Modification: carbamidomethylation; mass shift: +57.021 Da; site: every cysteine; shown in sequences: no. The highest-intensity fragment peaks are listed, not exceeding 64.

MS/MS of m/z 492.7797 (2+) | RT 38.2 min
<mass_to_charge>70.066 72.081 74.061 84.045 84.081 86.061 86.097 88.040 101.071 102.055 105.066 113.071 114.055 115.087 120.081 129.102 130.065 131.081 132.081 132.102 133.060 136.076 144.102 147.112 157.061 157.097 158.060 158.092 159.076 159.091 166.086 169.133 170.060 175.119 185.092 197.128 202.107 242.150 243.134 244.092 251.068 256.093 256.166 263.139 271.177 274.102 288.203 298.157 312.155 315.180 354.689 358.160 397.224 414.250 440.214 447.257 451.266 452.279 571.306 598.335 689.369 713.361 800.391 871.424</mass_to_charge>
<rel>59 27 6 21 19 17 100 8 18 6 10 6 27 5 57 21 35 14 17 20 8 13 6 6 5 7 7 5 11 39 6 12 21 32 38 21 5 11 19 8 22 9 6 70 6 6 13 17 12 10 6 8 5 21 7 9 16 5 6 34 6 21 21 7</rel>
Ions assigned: 86.097 imm L/I, 70.066 imm P, 159.091 imm W, 72.081 imm V, 414.250 b3, 84.045 imm Q-NH3, 132.102 y1, 243.134 y2-NH3, 84.081 imm K-NH3, 101.071 imm Q, 298.157 b2-NH3, 312.155 PVD internal, 242.150 y2-H2O, 315.180 b2, 358.160 y3-NH3, 88.040 imm D, 440.214 PVDQ internal, 354.689 b6-NH3++, 571.306 y5, 397.224 b3-NH3
Interpretation: WKVPVDQL
Estimated probability: 0.70
Lower-ranked matches: none
Observed mass: 983.545 Da

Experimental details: Proteins of the sea anemone Heteractis magnifica tentacle and column were profiled by integrating transcriptome and shotgun proteomics to catalogue venom and functional protein families. This deposit holds tissue proteome runs; the tissues were compared descriptively. Sample conditions: organism: Heteractis magnifica; material: tentacle tissue. Proteins were digested with trypsin. Mass spectrometer Q Exactive, fragmentation HCD.